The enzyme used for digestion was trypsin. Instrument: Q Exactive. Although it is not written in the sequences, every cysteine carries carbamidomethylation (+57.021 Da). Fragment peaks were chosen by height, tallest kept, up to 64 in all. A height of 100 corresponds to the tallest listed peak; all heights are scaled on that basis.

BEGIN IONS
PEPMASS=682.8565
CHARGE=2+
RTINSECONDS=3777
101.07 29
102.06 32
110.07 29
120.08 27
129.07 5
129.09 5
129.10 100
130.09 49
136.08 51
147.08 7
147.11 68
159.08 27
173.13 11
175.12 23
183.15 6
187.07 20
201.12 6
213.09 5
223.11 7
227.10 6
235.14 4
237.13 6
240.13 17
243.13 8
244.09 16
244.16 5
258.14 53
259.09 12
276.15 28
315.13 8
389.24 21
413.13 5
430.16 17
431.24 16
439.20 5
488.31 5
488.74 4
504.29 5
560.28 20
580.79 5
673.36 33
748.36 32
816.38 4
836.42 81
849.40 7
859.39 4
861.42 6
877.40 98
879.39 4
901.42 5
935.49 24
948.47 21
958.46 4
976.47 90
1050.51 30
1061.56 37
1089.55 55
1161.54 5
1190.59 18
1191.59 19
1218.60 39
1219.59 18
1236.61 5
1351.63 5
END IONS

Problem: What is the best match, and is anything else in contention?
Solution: VTFREDEVLEK (99%)

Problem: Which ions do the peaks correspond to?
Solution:
| m/z | ion |
|---|---|
| 147.11 | y(1) |
| 276.15 | y(2) |
| 389.24 | y(3) |
| 488.31 | y(4) |
| 861.42 | y(7) |
| 201.12 | b(2) |
| 504.29 | b(4) |
| 748.36 | b(6) |
| 877.40 | b(7) |
| 439.20 | b(7)(2+) |
| 976.47 | b(8) |
| 488.74 | b(8)(2+) |
| 1089.55 | b(9) |
| 1218.60 | b(10) |
| 129.10 | y(1)-H2O |
| 130.09 | y(1)-NH3 |
| 258.14 | y(2)-H2O |
| 859.39 | b(7)-H2O |
| 958.46 | b(8)-H2O |
| 173.13 | a(2) |
| 849.40 | a(7) |
| 948.47 | a(8) |
| 1061.56 | a(9) |
| 243.13 | internal LE |
| 102.06 | imm(E) |
| 120.08 | imm(F) |

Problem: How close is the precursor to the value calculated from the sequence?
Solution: The calculated value is m/z 682.8564, and the resulting error is +0.1 ppm.